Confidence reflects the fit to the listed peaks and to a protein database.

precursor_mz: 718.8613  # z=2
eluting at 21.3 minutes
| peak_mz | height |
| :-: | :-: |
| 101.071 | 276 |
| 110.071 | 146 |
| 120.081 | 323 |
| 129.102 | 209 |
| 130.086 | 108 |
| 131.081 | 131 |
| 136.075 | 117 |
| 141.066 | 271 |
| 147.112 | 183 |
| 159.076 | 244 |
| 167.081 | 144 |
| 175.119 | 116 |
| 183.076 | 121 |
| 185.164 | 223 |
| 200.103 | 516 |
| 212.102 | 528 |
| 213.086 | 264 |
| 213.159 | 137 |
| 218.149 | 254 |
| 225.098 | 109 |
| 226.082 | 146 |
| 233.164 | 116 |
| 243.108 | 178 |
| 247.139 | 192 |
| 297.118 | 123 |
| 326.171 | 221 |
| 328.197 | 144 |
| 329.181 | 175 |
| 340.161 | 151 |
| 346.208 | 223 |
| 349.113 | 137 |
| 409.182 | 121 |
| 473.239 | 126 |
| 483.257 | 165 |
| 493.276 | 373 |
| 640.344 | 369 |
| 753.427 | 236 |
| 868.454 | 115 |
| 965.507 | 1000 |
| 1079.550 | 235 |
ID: GTAQNPDIFFQAK
Confidence: confident
Precursor mass error: -1.1 ppm | Matched intensity: 78% | Bonds covered: 10 of 12 | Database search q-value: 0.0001 | From protein: Pyruvate:ferredoxin oxidoreductase (ydbK, F4LQW3) | Protein's organism: Tepidanaerobacter acetatoxydans | Precursor neutral mass: 1435.708 Da | Order taken from the database: G1-T2, A3-Q4
Ion assignments:
y8 965.507
b3-H2O 212.102
int(AQ) 200.103
y4 493.276
y5 640.344
immonium F 120.081
immonium Q 101.071
b2-H2O 141.066
int(PD) 213.086
y2 218.149
b2 159.076
y6 753.427
y9 1079.550
y3 346.208
int(PDI) 326.171
y1-H2O 129.102
y1 147.112
int(QN) 243.108
y3-NH3 329.181
y8++ 483.257
b4-H2O 340.161
y3-H2O 328.197
a2 131.081
int(PDIF) 473.239
y7 868.454
y1-NH3 130.086

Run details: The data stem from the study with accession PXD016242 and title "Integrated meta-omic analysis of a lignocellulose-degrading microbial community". Sample conditions: organism: SEM1b microbial consortium (Ruminiclostridium thermocellum, Coprothermobacter proteolyticus, Methanothermobacter thermautotrophicus and others); material: cells from culture; medium: spruce cellulose medium; time: 18 h. Protease for the digest: trypsin. Acquired on Q Exactive with HCD.